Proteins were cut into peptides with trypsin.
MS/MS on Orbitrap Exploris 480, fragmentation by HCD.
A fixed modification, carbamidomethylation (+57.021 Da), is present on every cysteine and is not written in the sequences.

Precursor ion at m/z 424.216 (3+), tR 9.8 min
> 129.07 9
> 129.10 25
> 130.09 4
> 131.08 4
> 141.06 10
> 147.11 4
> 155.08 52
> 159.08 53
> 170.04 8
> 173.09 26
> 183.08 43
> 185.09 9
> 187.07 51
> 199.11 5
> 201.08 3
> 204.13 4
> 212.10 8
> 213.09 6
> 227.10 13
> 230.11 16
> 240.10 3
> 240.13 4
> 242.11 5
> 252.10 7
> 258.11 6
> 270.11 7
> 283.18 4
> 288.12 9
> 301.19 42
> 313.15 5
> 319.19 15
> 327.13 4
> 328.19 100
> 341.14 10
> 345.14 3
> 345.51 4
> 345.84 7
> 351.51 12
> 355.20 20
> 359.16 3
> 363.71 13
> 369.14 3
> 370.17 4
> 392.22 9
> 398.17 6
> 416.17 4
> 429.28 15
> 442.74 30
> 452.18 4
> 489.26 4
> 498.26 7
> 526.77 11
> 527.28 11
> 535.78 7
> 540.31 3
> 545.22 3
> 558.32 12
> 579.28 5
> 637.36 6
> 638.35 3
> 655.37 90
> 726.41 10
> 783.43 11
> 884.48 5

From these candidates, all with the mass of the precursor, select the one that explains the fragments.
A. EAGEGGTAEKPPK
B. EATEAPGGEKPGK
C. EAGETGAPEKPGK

Answer: C (EAGETGAPEKPGK).

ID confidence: 0.99
Identified fragments: y1 = 147.11; y2 = 204.13; y3 = 301.19; y4 = 429.28; y5 = 558.32; y6 = 655.37; y6++ = 328.19; y7 = 726.41; y7++ = 363.71; y8 = 783.43; y8++ = 392.22; y9 = 884.48; y9++ = 442.74; y11++ = 535.78; b2 = 201.08; b3 = 258.11; b6 = 545.22; y1-H2O = 129.10; y1-NH3 = 130.09; y3-H2O = 283.18; y5-H2O = 540.31; y6-H2O = 637.36; y6-NH3 = 638.35; y6-H2O++ = 319.19; y7-NH3++ = 355.20; y10-H2O++ = 498.26; y11-H2O++ = 526.77; b2-H2O = 183.08; b3-H2O = 240.10; b4-H2O = 369.14; a2 = 173.09; a3 = 230.11; int AG = 129.07; int TG-CO = 131.08; int TG-H2O = 141.06; int PG = 155.08; int TG = 159.08; int GE = 187.07; int PE-CO = 199.11; int PE = 227.10; int GET-H2O = 270.11; int GET = 288.12; int GETG = 345.14